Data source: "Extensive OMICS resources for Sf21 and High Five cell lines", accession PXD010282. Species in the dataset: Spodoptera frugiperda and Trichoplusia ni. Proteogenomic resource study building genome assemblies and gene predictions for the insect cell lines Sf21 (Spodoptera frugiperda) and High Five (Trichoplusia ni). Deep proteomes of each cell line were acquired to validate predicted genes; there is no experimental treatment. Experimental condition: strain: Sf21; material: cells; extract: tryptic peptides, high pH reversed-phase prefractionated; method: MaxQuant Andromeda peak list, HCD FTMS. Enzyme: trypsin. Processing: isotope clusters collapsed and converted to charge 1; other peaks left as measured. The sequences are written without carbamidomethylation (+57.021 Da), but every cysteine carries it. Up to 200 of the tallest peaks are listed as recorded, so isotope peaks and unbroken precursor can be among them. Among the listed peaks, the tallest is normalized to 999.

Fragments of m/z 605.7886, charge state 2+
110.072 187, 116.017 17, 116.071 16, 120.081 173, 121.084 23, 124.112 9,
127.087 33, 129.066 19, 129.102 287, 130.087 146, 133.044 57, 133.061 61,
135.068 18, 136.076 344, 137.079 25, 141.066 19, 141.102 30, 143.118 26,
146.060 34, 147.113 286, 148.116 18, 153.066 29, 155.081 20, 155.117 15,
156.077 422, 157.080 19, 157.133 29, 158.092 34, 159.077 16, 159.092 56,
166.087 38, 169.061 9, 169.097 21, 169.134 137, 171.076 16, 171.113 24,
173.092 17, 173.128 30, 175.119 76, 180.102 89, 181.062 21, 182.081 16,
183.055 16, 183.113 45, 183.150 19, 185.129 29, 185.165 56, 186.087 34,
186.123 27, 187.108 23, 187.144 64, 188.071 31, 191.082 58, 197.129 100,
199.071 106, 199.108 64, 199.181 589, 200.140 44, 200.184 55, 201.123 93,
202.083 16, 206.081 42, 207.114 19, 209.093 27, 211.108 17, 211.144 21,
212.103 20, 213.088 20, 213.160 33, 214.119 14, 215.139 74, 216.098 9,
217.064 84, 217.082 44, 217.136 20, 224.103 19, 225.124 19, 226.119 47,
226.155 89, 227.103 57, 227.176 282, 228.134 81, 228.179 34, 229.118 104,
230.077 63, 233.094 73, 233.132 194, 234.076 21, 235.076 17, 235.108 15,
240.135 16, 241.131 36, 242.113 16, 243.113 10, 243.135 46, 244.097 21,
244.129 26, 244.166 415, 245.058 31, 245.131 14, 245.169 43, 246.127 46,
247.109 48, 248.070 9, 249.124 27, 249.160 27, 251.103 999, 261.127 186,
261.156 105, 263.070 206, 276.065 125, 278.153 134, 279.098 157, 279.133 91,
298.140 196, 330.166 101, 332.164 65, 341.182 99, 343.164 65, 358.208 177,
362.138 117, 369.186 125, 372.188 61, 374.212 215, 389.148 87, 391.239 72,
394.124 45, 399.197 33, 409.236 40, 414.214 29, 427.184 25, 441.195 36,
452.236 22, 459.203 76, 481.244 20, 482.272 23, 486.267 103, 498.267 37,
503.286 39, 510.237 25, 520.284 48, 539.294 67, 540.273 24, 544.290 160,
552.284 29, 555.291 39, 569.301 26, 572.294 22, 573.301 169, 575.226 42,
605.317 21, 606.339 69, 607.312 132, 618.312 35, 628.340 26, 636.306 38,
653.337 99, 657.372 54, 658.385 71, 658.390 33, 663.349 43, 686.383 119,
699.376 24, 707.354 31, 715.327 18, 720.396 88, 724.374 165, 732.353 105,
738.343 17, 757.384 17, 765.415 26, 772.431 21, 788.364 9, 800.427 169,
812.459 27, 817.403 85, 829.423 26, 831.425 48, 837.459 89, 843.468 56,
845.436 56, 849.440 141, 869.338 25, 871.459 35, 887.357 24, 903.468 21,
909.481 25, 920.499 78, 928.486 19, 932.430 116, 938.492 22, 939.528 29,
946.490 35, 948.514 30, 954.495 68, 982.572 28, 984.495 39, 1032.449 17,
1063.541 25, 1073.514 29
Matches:
#1 M(+15.99)DVEISELMK, probability 90%
Mods: oxidation on M1
Elemental formula: C50H87N11O19S2
Explained intensity: 17%
Bond coverage: 8 of 9
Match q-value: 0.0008
Observed mass: 1209.563 Da
Peak assignments: 129.102 y1-H2O; 130.087 y1-NH3; 147.113 y1; 148.116 y1+i; 199.071 b2-CH4SO; 235.076 a2; 245.058 b2-H2O; 261.127 y2-NH3; 263.070 b2; 278.153 y2; 298.140 b3-CH4SO; 362.138 b3; 374.212 y3-NH3; 391.239 y3; 427.184 b4-CH4SO; 520.284 y4; 720.396 y6; 831.425 y7-H2O; 849.440 y7; 948.514 y8; 1063.541 y9